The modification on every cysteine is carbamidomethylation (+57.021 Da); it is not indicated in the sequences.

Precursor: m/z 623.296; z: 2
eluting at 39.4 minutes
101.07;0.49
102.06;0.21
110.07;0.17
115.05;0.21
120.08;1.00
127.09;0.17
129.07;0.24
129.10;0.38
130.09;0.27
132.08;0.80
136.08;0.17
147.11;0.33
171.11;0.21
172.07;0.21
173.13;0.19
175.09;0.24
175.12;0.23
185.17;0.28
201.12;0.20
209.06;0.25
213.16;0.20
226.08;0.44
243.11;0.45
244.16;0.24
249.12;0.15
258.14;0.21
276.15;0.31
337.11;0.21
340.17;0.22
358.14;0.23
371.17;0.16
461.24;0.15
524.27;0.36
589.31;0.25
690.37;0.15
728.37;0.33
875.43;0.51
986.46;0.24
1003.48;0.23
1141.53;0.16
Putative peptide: NQQFGFTFEK
P(correct): 99%
Monoisotopic mass: 1244.5826 Da; Matched intensity: 50%; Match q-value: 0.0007; Measured neutral mass: 1244.577 Da; Stretches of unproven order: N1-Q2, F4-F6, T7-F8
Explained peaks:
101.07;0.49 <immonium Q>
102.06;0.21 <immonium E>
110.07;0.17 <?>
115.05;0.21 <?>
120.08;1.00 <immonium F>
127.09;0.17 <?>
129.07;0.24 <?>
129.10;0.38 <y1-H2O>
130.09;0.27 <y1-NH3>
132.08;0.80 <?>
136.08;0.17 <?>
147.11;0.33 <y1>
171.11;0.21 <?>
172.07;0.21 <?>
173.13;0.19 <?>
175.09;0.24 <?>
175.12;0.23 <?>
185.17;0.28 <?>
201.12;0.20 <?>
209.06;0.25 <?>
213.16;0.20 <?>
226.08;0.44 <b2-NH3>
243.11;0.45 <b2>
244.16;0.24 <?>
249.12;0.15 <internal FT>
258.14;0.21 <y2-H2O>
276.15;0.31 <y2>
337.11;0.21 <?>
340.17;0.22 <?>
358.14;0.23 <?>
371.17;0.16 <b3>
461.24;0.15 <?>
524.27;0.36 <y4>
589.31;0.25 <?>
690.37;0.15 <?>
728.37;0.33 <?>
875.43;0.51 <y7>
986.46;0.24 <y8-NH3>
1003.48;0.23 <y8>
1141.53;0.16 <?>

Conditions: The proteins had been digested by trypsin. Precursors were fragmented using HCD; instrument: Q Exactive HF.